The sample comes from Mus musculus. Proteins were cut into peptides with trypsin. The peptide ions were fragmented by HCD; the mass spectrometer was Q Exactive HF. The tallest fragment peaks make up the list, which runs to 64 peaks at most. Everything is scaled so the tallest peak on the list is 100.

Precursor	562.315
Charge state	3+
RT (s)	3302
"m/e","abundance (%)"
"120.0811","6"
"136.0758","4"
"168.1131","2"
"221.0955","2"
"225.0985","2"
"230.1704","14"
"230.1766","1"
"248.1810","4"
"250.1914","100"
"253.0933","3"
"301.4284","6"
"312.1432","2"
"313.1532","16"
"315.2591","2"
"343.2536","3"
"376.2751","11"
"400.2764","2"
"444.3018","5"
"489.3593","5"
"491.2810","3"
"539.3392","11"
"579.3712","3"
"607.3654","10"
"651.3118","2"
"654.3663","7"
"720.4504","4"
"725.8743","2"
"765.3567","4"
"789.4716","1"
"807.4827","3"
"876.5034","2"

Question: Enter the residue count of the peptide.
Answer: The peptide is 10 residues long.

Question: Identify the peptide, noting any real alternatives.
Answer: [TMT6plex]-LTYLSSHDYK[TMT6plex]
Estimated probability: 0.99

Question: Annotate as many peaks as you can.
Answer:
136.0758 imm Y
230.1704 whole tag
315.2591 a(1)
343.2536 b(1)
376.2751 y(1)
444.3018 b(2)
539.3392 y(2)
579.3712 a(3)
607.3654 b(3)
654.3663 y(3)
720.4504 b(4)
789.4716 b(5)-H2O
807.4827 b(5)
876.5034 b(6)-H2O

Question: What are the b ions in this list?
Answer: b1, b2, b3, b4 and b5.

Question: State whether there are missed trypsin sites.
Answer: Zero missed sites.

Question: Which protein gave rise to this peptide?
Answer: Target of rapamycin complex 2 subunit MAPKAP1 (Mapkap1, Q8BKH7), residues 455 to 464.